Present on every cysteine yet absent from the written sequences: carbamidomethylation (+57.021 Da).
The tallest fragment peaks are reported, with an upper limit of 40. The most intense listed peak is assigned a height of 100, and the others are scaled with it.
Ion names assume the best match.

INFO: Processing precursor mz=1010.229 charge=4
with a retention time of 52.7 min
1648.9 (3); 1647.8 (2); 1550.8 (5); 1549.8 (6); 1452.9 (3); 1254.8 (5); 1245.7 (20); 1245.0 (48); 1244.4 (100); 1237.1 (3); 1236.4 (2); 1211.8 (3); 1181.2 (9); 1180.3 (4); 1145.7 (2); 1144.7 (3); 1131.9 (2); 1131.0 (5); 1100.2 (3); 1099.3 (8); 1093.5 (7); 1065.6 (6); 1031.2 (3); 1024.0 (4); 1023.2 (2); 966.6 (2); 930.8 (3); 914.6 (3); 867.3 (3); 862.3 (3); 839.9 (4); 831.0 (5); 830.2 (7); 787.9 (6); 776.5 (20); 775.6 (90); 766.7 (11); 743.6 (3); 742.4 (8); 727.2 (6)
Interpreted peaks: y14 = 1549.8 | y14(2+) = 775.6 | y22(2+) = 1180.3 | y23(2+) = 1244.4
Likeliest peptide: SGSFLYQVSTHKQSESSHGWTGPSTGVRQGSHHEQAR
Match probability: 60%
Other contenders: none found

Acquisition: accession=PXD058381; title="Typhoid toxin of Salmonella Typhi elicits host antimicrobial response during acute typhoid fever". In terms of species, the sample is from Homo sapiens. Sample conditions: material: blood plasma, immunodepleted of 14 abundant proteins. The protease used was trypsin. MS/MS on LTQ Orbitrap Elite, fragmentation by CID. Fragment tolerance: 0.5 m/z.